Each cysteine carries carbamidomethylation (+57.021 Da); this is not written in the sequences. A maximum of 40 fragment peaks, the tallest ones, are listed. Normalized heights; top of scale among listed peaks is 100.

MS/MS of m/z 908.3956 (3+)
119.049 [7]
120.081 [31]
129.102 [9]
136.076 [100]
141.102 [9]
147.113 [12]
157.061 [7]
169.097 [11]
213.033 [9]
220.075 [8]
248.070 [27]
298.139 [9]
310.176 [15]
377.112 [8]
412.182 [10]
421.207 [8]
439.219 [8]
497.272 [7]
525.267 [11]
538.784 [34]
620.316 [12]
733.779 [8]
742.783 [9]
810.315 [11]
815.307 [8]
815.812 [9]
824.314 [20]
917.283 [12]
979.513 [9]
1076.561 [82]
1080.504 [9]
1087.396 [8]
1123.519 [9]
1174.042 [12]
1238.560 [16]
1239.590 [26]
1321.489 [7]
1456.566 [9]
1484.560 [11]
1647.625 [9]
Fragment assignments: 147.113 = y1+, 310.176 = y2+, 439.219 = y3+, 979.513 = y8+, 1076.561 = y9+, 538.784 = y9++, 620.316 = y10++, 1123.519 = y19++, 1174.042 = y20++, 1238.560 = y21++, 248.070 = b2+, 377.112 = b3+, 917.283 = b8+, 1087.396 = b10+, 1321.489 = b12+, 1484.560 = b13+, 1647.625 = b14+, 129.102 = y1-H2O+, 421.207 = y3-H2O+, 220.075 = a2+, 1456.566 = a13+, 141.102 = internal-PA-CO, 169.097 = internal-PA, 298.139 = internal-PAE, 412.182 = internal-PAEN, 525.267 = internal-PAENL, 120.081 = immonium F, 136.076 = immonium Y
Leading candidate: SCETSSQDLGFSYYPAENLIEYK, carrying a sodium ion in place of a proton (+21.982 Da) at an undetermined site
Posterior probability: 0.90
Source protein: PHD finger protein 10 (PHF10, Q8WUB8); Position in protein: 56-78; Observed mass: 2722.165 Da

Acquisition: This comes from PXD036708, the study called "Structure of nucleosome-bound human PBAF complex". The sample comes from Homo sapiens. Digestion enzyme: trypsin. Instrument = Q Exactive; fragmentation = HCD.